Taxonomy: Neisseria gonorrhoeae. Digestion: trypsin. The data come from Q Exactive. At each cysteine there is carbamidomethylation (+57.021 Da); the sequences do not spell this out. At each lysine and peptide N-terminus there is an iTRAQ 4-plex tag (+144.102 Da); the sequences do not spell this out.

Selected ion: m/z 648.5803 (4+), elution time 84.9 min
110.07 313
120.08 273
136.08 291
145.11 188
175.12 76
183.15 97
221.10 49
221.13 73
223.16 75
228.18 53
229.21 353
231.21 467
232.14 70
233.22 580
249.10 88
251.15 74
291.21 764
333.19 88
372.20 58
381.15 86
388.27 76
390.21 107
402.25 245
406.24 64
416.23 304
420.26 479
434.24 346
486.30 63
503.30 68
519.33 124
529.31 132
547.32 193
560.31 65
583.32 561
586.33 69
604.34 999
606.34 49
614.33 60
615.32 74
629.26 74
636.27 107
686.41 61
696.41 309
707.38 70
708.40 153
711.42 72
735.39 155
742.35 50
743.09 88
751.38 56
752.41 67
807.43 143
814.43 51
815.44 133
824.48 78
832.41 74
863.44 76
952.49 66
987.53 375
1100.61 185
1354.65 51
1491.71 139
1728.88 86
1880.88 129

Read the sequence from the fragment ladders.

In neutral form, the 4+ precursor at m/z 648.5803 has a mass of 2590.292 Da.

Stepping through the y ions from the C-terminus, beginning from water plus a proton (19.018):
y1 291.21: +272.19 = K(+144.10)
y2 420.26: +129.05 = E
y3 583.32: +163.06 = Y
y4 696.41: +113.09 = L/I
y6 987.53: +291.12 = possibly Q + Y (order not shown)
y7 1100.61: +113.08 = L/I
y(n) 1728.88: +628.27 = a gap, left open
Beyond the last y ion, up to the whole peptide (MH+): 862.42 = a gap, left open

b series, N-terminal end first, starting from the mass of a proton (1.007):
b1 232.14: +231.13 = S with the terminal +144.10
b2 333.19: +101.05 = T
b3 434.24: +101.05 = T
b4 547.32: +113.08 = L/I
b5 604.34: +57.02 = G
b6 735.39: +131.05 = M
b7 863.44: +128.05 = Q
b(n) 1354.65: +491.21 = a gap, left open
b(n) 1491.71: +137.06 = H

Result: STTLGMQ[gap 491.21]HL[gap 291.12]LYEK, incomplete where a mass is shown. Each L may be isoleucine.

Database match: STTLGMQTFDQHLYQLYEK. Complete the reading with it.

TFDQ accounts for the 491.21 gap (calc. 491.202).
YQ accounts for the 291.12 gap (calc. 291.122).
The peptide's calculated mass is 2590.298 Da.

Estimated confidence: confident, 99%
Labelled peaks: H immonium at 110.07, F immonium at 120.08, Y immonium at 136.08, tag ion at 145.11, internal-HL-CO at 223.16, b1 at 232.14, internal-HL at 251.15, y1 at 291.21, b2 at 333.19, internal-DQH at 381.15, y2-H2O at 402.25, a3 at 406.24, b3-H2O at 416.23, y2 at 420.26, b3 at 434.24, a4 at 519.33, b4-H2O at 529.31, b4 at 547.32, y3 at 583.32, b5-H2O at 586.33, b5 at 604.34, y4 at 696.41, b6 at 735.39, y5-NH3 at 807.43, b7 at 863.44, y6 at 987.53, y7 at 1100.61, b11 at 1354.65, b12 at 1491.71, y12 at 1728.88